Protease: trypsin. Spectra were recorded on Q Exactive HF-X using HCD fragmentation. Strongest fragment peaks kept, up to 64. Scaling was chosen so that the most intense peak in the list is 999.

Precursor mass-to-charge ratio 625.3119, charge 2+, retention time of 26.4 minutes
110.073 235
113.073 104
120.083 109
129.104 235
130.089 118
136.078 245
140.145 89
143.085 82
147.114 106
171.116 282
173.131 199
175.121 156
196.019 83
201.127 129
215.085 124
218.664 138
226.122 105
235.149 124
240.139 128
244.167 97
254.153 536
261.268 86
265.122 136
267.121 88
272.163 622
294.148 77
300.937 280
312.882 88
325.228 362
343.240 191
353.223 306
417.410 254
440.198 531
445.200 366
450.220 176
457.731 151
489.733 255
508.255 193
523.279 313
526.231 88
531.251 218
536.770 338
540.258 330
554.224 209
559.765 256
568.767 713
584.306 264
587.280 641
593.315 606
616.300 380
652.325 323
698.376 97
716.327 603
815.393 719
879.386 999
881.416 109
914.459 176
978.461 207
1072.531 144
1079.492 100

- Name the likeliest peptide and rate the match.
  IGTVYEHM[Oxidation]QR
How sure: 0.99
Competing matches: n/a

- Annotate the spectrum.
  175.12 -> y1, 450.22 -> y3, 587.28 -> y4, 716.33 -> y5, 879.39 -> y6, 440.20 -> y6(2+), 978.46 -> y7, 489.73 -> y7(2+), 1079.49 -> y8, 540.26 -> y8(2+), 568.77 -> y9(2+), 171.12 -> b2, 272.16 -> b3, 523.28 -> y4-64, 652.33 -> y5-64, 815.39 -> y6-64, 914.46 -> y7-64, 457.73 -> y7-64(2+), 508.26 -> y8-64(2+), 531.25 -> y8-18(2+), 1072.53 -> y9-64, 536.77 -> y9-64(2+), 559.77 -> y9-18(2+), 254.15 -> b3-18, 353.22 -> b4-18, 244.17 -> a3, 593.32 -> parent-64(2+), 616.30 -> parent-18(2+), 173.13 -> int(TV-28), 201.13 -> int(TV), 110.07 -> imm H, 136.08 -> imm Y

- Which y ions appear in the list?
  y1, y3, y4, y5, y6, y7, y8 and y9.

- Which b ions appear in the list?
  b2 and b3.

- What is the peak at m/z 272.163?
  The peak at m/z 272.163 belongs to b3, i.e. the first 3 residues (IGT), charge 1+.

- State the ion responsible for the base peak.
  m/z 879.386 represents y6, namely the last 6 residues (YEHMQR), charge 1+.